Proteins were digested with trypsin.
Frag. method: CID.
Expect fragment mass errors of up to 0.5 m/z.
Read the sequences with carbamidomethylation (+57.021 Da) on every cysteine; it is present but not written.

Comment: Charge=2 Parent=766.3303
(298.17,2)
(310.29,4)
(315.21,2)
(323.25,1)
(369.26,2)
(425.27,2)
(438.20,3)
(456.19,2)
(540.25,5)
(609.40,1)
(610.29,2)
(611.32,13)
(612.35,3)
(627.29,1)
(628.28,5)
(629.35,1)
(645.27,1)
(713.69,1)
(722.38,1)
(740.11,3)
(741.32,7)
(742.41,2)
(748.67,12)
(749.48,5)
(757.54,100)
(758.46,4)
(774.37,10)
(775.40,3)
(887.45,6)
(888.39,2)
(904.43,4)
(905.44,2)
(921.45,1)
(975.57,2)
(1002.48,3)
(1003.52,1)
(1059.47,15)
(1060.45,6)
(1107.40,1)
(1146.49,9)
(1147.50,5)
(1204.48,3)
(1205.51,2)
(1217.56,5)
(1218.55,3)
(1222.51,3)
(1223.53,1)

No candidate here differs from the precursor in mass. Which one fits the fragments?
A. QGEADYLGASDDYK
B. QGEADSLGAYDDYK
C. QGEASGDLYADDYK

Candidate C: QGEASGDLYADDYK. Matched ions (b and y): 11 for A, 11 for B and 17 for C.

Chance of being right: 0.99
Fragment annotation: 757.54 parent-H2O(2+), 1059.47 y9, 611.32 y5, 774.37 y6, 1146.49 y10, 741.32 b8-NH3, 887.45 y7, 1060.45 y9 M+1, 628.28 b7-NH3, 1217.56 y11, 540.25 y4, 1147.50 y10 M+1, 310.29 y2, 904.43 b9-NH3, 1002.48 y8, 775.40 y6 M+1, 1204.48 b12-H2O, 1218.55 y11 M+1, 612.35 y5 M+1, 1222.51 b12, 456.19 b5-NH3, 888.39 y7 M+1, 425.27 y3, 298.17 b3-NH3, 905.44 b9-NH3 M+1, 315.21 b3, 742.41 b8-NH3 M+1, 1223.53 b12 M+1, 627.29 b7-H2O, 1003.52 y8 M+1, 921.45 b9, 629.35 b7-NH3 M+1, 645.27 b7